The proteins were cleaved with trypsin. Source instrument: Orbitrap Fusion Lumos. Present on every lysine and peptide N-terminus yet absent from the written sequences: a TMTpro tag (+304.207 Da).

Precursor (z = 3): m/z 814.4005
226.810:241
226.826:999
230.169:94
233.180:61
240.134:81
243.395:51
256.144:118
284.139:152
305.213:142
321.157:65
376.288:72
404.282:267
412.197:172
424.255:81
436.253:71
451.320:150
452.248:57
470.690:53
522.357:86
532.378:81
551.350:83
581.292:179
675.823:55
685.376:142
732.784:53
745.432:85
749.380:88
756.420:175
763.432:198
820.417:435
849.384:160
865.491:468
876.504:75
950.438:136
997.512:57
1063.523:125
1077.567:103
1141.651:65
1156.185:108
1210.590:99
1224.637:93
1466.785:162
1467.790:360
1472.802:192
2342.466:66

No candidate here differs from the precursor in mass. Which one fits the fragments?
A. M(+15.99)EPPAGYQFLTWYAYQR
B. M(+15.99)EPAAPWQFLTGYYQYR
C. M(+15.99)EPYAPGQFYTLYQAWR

B
Matching the b and y ions to the spectrum gives 2 for A, 8 for B and 2 for C.

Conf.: 99%
Peak assignments:
849.38: y6
950.44: y7
1063.52: y8
1210.59: y9
452.25: b1
581.29: b2
749.38: b4
820.42: b5
321.16: y2-NH3
756.42: b5-CH4SO
424.26: a1
240.13: internal PAA
412.20: internal PWQ
305.21: intact tag
Likely co-fragmented peptide: VFPDIPVYFAR (2+), giving b2 551.35, b4 763.43, y7 865.49, y9 1077.57, y10 1224.64